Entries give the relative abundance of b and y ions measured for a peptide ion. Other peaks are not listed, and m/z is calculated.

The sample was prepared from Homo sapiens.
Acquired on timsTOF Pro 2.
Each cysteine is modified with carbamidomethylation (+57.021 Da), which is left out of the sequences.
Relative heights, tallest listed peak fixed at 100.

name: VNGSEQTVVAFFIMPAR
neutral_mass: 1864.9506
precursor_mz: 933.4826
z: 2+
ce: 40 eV
Mz: [343.209,615.273,716.321,815.389,952.507,985.495,1051.576,1379.750]
i: [100,39,74,43,66,86,31,47]
ion: ["y3","b6","b7","b8","y8","b10","y9","y12"]

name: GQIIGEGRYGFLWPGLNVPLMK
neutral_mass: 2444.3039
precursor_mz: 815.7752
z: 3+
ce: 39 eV
Mz: [436.257,488.290,587.359,634.365,646.343,701.401,814.486,871.507,968.560,1154.639,1267.723]
i: [15,26,47,51,57,35,52,54,100,18,33]
ion: ["y8^2","y4","y5","y11^2","b12^2","y6","y7","y8","y9","y10","y11"]

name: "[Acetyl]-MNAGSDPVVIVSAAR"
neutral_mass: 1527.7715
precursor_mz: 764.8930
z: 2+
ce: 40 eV
Mz: [288.101,317.193,359.138,404.225,416.160,503.192,503.294,616.378,618.219,715.272,715.446,814.340,814.515,911.567,913.408,1026.492,1026.594,1113.626,1170.648,1241.685,1355.728]
i: [39,18,25,16,35,12,23,59,3,7,34,6,14,100,8,5,24,17,46,4,1]
ion: ["b2","y3","b3","y4","b4","b5","y5","y6","b6","b7","y7","b8","y8","y9","b9","b10","y10","y11","y12","y13","y14"]

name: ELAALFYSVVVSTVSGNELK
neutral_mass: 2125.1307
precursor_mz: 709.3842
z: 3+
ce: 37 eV
Mz: [243.134,498.292,560.304,647.336,746.404,847.452,934.484,994.524,1033.552,1093.593,1132.621]
i: [100,88,14,79,82,55,14,41,56,40,74]
ion: ["b2","b5","y5","y6","y7","y8","y9","b9","y10","b10","y11"]

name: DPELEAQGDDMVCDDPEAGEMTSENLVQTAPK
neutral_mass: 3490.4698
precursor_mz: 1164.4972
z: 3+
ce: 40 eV
Mz: [244.166,315.203,342.130,416.250,455.214,544.309,584.256,643.377,655.293,752.869,756.461,783.352,788.388,870.504,901.435,955.400,958.949,999.547,1086.579,1096.478,1187.627,1201.468,1300.536,1318.667,1447.710,1454.618,1504.731]
i: [100,99,79,72,68,80,48,40,52,91,52,52,58,70,59,12,44,60,60,59,10,47,65,47,72,35,11]
ion: ["y2","y3","b3","y4","b4","y5","b5","y6","b6","y14^2","y7","b7","y15^2","y8","y17^2","b9","y18^2","y9","y10","y20^2","y11","b11","b12","y12","y13","y27^2","y14"]

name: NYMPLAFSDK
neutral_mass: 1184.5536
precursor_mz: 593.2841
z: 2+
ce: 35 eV
Mz: [262.140,278.114,349.172,409.154,496.240,567.277,619.291,680.361,777.414,908.455]
i: [96,84,20,63,73,55,55,51,100,7]
ion: ["y2","b2","y3","b3","y4","y5","b5","y6","y7","y8"]

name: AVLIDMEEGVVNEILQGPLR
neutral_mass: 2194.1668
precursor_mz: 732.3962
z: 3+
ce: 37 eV
Mz: [284.197,385.256,397.281,442.277,512.308,570.336,647.878,683.420,772.391,796.504,842.440,925.547,958.455,1039.589,1057.523,1138.658,1237.726,1423.790]
i: [100,95,97,86,63,91,32,99,33,63,46,37,91,52,35,48,87,52]
ion: ["b3","y3","b4","y4","b5","y5","y12^2","y6","b7","y7","y15^2","y8","b9","y9","b10","y10","y11","y13"]

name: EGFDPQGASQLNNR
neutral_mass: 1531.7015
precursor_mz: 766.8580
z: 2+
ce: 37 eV
Mz: [644.347,731.379,802.337,802.417,859.438,987.497,1084.549]
i: [74,77,12,100,65,53,81]
ion: ["y5","y6","b8","y7","y8","y9","y10"]

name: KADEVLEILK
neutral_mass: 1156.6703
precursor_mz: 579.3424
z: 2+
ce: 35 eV
Mz: [260.197,315.166,373.281,444.209,543.277,615.408,656.361,785.404,898.488,958.546,1011.572,1029.583]
i: [79,38,100,32,37,31,48,41,35,5,5,5]
ion: ["y2","b3","y3","b4","b5","y5","b6","b7","b8","y8","b9","y9"]

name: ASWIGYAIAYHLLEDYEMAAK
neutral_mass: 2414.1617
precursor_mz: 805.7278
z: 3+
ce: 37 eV
Mz: [289.187,345.156,458.240,549.270,660.319,749.362,869.429,950.961,956.403,979.472,1036.014,1069.487,1129.054,1182.571,1482.693]
i: [38,40,62,33,28,24,49,100,41,45,59,35,40,52,7]
ion: ["y3","b3","b4","y5","y11^2","b7","y15^2","y16^2","y8","y17^2","y18^2","y9","y19^2","y10","y12"]

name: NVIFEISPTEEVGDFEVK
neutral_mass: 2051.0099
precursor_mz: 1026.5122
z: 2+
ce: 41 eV
Mz: [214.119,246.181,327.203,375.224,474.271,522.292,603.314,694.341,716.398,803.430,900.483,922.452,1051.494,1249.595,1336.627,1358.684,1449.711,1578.753]
i: [93,81,98,98,84,91,93,45,67,43,100,70,84,35,66,10,33,26]
ion: ["b2","y2","b3","y3","b4","y4","b5","y6","b6","b7","b8","y8","y9","y11","y12","b12","y13","y14"]

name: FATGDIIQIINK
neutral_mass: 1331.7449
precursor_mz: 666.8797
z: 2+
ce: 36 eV
Mz: [261.156,320.160,374.240,377.182,487.324,492.209,605.293,615.382,718.377,728.466,841.551,846.436,956.578,1013.599,1114.647,1185.684,1186.647]
i: [100,26,30,16,26,23,40,56,13,29,6,26,46,23,29,29,44]
ion: ["y2","b3","y3","b4","y4","b5","b6","y5","b7","y6","y7","b8","y8","y9","y10","y11","b11"]

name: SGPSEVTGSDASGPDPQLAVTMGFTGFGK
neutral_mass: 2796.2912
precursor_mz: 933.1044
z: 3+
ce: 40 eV
Mz: [351.203,408.224,458.188,509.272,557.257,614.823,656.340,658.304,713.362,715.326,727.379,784.893,802.358,833.419,844.402,917.385,945.450,988.422,1041.994,1044.518,1075.454,1115.555,1121.028,1132.475,1170.562,1228.639,1344.555,1569.666]
i: [54,41,61,53,38,73,63,62,49,49,82,39,58,53,40,100,34,9,38,48,34,34,51,49,42,7,38,41]
ion: ["y3","y4","b5","y5","b6","y12^2","y6","b7","y7","b8","y14^2","y15^2","b9","y16^2","y8","b10","y9","b11","y21^2","y10","b12","y11","y23^2","b13","y24^2","y12","b15","b17"]